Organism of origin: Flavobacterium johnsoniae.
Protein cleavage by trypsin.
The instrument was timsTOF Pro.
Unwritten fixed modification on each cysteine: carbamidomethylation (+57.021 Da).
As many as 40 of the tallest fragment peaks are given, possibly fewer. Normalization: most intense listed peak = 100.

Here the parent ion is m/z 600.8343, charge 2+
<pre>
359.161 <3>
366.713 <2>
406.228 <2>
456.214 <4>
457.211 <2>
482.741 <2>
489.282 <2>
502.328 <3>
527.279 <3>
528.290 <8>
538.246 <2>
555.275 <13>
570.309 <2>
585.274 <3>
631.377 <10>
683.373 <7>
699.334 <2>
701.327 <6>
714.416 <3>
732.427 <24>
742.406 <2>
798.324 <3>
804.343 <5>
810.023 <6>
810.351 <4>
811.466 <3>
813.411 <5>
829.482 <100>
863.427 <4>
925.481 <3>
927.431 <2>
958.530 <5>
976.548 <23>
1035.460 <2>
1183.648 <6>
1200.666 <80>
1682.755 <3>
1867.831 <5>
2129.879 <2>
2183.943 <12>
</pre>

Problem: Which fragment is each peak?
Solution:
502.328,y4
631.377,y5 +E
732.427,y6 +T
366.713,y6^2
829.482,y7 +P
976.548,y8 +F
699.334,b6
714.416,y6-18
811.466,y7-18
958.530,y8-18
810.351,b7-17
1200.666,precursor
555.275,int. PTEQV
683.373,int. PTEQVK

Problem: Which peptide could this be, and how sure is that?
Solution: (pyro)-QIFPTEQVKK
Conf.: 99%
Lower-ranked matches: nothing close